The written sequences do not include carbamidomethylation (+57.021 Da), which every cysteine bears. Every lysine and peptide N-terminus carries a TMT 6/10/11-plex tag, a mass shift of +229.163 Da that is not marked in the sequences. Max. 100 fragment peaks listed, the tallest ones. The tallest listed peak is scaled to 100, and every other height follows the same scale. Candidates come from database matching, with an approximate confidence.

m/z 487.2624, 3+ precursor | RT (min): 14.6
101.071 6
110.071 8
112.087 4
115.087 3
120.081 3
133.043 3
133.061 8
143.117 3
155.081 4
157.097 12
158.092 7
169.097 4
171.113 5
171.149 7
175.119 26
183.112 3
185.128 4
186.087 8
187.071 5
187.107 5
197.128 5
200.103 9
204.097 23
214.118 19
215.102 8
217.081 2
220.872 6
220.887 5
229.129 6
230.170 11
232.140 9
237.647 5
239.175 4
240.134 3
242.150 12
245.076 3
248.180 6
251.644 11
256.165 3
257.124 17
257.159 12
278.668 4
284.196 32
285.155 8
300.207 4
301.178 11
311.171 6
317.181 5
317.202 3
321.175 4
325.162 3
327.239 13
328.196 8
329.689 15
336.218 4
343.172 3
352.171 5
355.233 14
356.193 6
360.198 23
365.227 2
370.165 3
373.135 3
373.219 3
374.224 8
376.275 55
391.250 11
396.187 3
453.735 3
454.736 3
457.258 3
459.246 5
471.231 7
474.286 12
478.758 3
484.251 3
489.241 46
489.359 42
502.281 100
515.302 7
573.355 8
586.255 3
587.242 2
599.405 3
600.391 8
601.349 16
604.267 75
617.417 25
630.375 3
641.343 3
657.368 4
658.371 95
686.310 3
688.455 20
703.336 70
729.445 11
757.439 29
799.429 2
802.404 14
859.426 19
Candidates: {"SGQVGVVDEQGR": "almost certain"}
Modified residues: only the fixed ones
Molecular formula: C57[13C]4H103N18[15N]O22
Theoretical neutral mass: 1458.7630 Da
Precursor mass error: +1.6 ppm
Matched intensity: 57%
Backbone bonds with an ion: 11 of 11
From protein: DNA-directed RNA polymerase subunit beta' (rpoC, A0A6P1ZI03)
Protein positions: 973-984
Species: Oceanidesulfovibrio marinus
Assigned peaks:
101.071 Q immonium
112.087 R-NH3 immonium
157.097 int VG
158.092 y1-NH3
175.119 y1
186.087 int GQ
187.107 int VD-CO
215.102 int VD
217.081 int DE-CO
230.170 tag ion
232.140 y2
245.076 int DE
256.165 int VGV
285.155 int GQV
317.202 b1
343.172 y3-NH3
352.171 y6^2
355.233 int VGVV
360.198 y3
373.135 int DEQ
374.224 b2
471.231 y4-H2O
474.286 a3
489.241 y4
502.281 b3
573.355 a4
586.255 y5-H2O
587.242 y5-NH3
601.349 b4
604.267 y5
630.375 a5
641.343 b5-NH3
658.371 b5
686.310 y6-NH3
703.336 y6
729.445 a6
757.439 b6
802.404 y7
859.426 y8

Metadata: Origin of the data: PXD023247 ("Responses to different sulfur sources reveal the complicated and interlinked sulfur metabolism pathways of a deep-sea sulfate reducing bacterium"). Taxon: Oceanidesulfovibrio marinus. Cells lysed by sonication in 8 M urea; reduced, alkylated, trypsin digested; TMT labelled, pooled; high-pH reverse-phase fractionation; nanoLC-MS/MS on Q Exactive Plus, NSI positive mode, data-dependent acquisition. Conditions of this sample: run type: fraction series; strain: CS1; material: cells. The peptides result from digestion with trypsin. These are HCD spectra acquired on Q Exactive Plus.